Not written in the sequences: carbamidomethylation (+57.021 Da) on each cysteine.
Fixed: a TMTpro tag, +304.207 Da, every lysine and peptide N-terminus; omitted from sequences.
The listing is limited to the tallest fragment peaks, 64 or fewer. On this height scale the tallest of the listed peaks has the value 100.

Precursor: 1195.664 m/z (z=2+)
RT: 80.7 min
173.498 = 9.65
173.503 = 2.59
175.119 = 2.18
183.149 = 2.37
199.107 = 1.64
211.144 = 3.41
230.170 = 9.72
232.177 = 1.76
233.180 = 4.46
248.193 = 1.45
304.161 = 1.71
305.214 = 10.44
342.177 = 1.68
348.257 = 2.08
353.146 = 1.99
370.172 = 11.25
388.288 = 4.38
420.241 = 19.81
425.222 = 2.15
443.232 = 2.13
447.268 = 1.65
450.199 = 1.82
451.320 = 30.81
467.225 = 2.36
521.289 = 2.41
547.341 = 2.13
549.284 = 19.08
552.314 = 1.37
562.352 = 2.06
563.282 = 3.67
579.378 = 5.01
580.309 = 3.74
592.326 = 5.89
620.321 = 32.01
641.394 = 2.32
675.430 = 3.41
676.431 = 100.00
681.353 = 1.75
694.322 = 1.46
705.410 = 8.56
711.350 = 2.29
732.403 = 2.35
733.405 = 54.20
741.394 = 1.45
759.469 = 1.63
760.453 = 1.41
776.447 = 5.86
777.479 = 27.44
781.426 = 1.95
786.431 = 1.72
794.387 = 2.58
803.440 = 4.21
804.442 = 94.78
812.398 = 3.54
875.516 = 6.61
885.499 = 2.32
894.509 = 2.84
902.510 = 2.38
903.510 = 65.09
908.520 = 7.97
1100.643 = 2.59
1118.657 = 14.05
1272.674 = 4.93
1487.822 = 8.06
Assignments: 451.320 = y1 +K, 579.378 = y2 +Q, 676.431 = y3 +P, 777.479 = y4 +T, 908.520 = y5 +M, 1118.657 = y7 +PL, 1487.822 = y11, 420.241 = b1 +D, 549.284 = b2 +E, 620.321 = b3 +A, 733.405 = b4 +L, 804.442 = b5 +A, 903.510 = b6 +V, 1272.674 = b10, 562.352 = y2-NH3, 759.469 = y4-H2O, 760.453 = y4-NH3, 1100.643 = y7-H2O, 786.431 = b5-H2O, 885.499 = b6-H2O, 521.289 = a2, 592.326 = a3, 705.410 = a4, 776.447 = a5, 875.516 = a6, 183.149 = internal PL-CO, 199.107 = internal PT, 211.144 = internal PL, 370.172 = internal PTGN, 443.232 = internal PLMT, 467.225 = internal PTGNP, 580.309 = internal PTGNPL, 305.214 = tag ion
Hits:
- DEALAVPTGNPLMTPQK	99%
Modifications: only the fixed ones | Molecular formula: C93[13C]14H178N22[15N]4O32S | Theoretical neutral mass: 2389.3172 Da | Backbone bonds with an ion: 12 of 16 | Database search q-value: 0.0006 | Protein: Dedicator of cytokinesis 9 (Dock9, F1LSM8) | Location: 1195-1211 | Organism: Rattus norvegicus | Measured neutral mass: 2389.313 Da | Residues whose order the peaks leave open: P7-N10, P11-L12

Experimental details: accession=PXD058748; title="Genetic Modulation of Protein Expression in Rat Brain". The sample was sourced from Rattus norvegicus. Experimental condition: material: whole brain. Proteins were proteolysed with trypsin. The spectra come from Orbitrap Fusion, and fragmentation was by HCD.